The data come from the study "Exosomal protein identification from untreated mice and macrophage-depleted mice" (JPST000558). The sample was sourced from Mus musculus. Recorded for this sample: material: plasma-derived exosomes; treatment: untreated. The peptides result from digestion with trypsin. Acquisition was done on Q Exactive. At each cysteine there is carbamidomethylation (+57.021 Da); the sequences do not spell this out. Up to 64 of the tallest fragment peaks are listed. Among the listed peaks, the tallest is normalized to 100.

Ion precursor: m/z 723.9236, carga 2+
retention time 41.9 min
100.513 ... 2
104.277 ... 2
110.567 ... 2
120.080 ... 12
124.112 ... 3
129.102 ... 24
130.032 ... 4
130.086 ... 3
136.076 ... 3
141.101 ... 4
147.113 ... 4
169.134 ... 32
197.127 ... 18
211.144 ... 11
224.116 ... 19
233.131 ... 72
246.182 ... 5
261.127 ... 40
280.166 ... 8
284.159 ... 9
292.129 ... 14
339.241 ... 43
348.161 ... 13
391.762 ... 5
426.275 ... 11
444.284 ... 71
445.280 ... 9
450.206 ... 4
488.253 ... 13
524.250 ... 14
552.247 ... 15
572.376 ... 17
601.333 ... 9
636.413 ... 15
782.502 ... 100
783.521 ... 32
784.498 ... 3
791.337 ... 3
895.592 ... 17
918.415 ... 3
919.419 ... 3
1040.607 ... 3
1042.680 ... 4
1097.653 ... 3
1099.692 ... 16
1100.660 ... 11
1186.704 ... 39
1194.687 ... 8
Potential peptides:
1. M(ox)LSGFIPLKPTVK, high
Theoretical neutral mass: 1445.8316 Da
Precursor mass error: +0.7 ppm
Cleavages seen: 9 of 12
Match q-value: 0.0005
Observed mass: 1445.833 Da
Peak assignments: 147.113 (y1 +K), 246.182 (y2 +V), 444.284 (y4 +PT), 572.376 (y5 +K), 782.502 (y7 +PL), 391.762 (y7 2+), 895.592 (y8 +I), 1042.680 (y9 +F), 1099.692 (y10 +G), 1186.704 (y11 +S), 261.127 (b2 +M(ox)L), 348.161 (b3 +S), 552.247 (b5 +GF), 601.333 (b11 2+), 129.102 (y1-H2O), 130.086 (y1-NH3), 426.275 (y4-H2O), 197.127 (b2-CH4SO), 284.159 (b3-CH4SO), 488.253 (b5-CH4SO), 233.131 (a2), 524.250 (a5), 211.144 (IP internal), 292.129 (SGF internal), 339.241 (PLK internal), 636.413 (PLKPTV internal), 120.080 (F immonium)